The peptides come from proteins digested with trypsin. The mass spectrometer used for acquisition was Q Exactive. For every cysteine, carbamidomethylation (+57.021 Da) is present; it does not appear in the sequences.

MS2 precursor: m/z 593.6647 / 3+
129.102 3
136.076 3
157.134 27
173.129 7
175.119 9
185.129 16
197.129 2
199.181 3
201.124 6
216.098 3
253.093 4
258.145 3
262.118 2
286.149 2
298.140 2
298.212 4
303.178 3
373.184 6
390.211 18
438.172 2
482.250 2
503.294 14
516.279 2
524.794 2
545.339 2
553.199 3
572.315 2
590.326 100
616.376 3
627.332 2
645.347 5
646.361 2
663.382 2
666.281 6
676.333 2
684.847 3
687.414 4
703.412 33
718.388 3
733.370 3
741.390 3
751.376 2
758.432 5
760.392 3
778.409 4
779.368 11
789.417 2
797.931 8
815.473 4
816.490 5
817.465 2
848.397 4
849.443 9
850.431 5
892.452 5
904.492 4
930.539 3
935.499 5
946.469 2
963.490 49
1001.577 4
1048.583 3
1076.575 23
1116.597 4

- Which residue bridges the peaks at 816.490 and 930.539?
  Delta = 114.049; match: asparagine (N) (residue mass 114.043).

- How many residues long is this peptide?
  16 residues.

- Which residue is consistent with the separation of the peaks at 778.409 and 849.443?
  For a gap of 71.034, the match is alanine (A), with residue mass 71.037.

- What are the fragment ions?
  {"y(5)": 590.326, "b(9)": 963.490, "y(6)": 703.412, "a(2)": 157.134, "b(10)": 1076.575, "y(3)": 390.211, "b(2)": 185.129, "y(4)": 503.294, "b(8)": 849.443, "y(1)": 175.119, "y(14)++": 797.931, "int. IS-CO": 173.129, "y(3)-NH3": 373.184, "int. IS": 201.124, "y(7)": 816.490, "a(9)": 935.499, "y(10)": 1116.597, "b(7)": 778.409, "int. DH": 253.093, "y(9)": 1001.577, "b(3)": 298.212, "a(10)": 1048.583, "y(2)": 303.178, "int. SQ": 216.098, "y(8)": 930.539, "y(12)++": 684.847, "y(13)++": 741.390, "b(7)-H2O": 760.392, "y(11)++": 627.332, "y(2)-NH3": 286.149, "y(5)-H2O": 572.315, "b(9)-NH3": 946.469, "int. HDAN": 438.172, "b(6)": 663.382, "y(14)-NH3++": 789.417, "y(12)-NH3++": 676.333, "b(9)++": 482.250}

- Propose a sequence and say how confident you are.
  AIILDHDANIISISQR (prob. 0.99)

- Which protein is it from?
  Glycerol kinase (glpK, Q7MYB6), residues 19 to 34.

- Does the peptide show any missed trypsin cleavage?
  None present.